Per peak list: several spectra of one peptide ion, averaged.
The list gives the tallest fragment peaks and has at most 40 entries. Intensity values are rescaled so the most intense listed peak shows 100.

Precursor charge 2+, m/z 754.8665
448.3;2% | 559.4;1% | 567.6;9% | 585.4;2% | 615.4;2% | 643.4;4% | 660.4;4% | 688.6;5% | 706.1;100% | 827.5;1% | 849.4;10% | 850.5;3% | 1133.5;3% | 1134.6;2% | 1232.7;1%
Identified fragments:
* 448.3 = y4
* 585.4 = y5 +H
* 849.4 = y7 +PS[+79.9663]
* 1133.5 = y10 +GNL
* 567.6 = y10(2+)
* 1232.7 = y11 +V
* 660.4 = b6
* 1134.6 = y11-98
* 643.4 = b6-17
* 615.4 = b11-18(2+)
* 706.1 = prec-98(2+)
* 850.5 = y7 M+1
First choice: IYVGNLPS[+79.9663]HVSSR
Confidence: leaning, 80%

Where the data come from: Taxon: Plasmodium falciparum. Peptides were fragmented with CID. Fragment masses are of low resolution, good to about 0.5 m/z.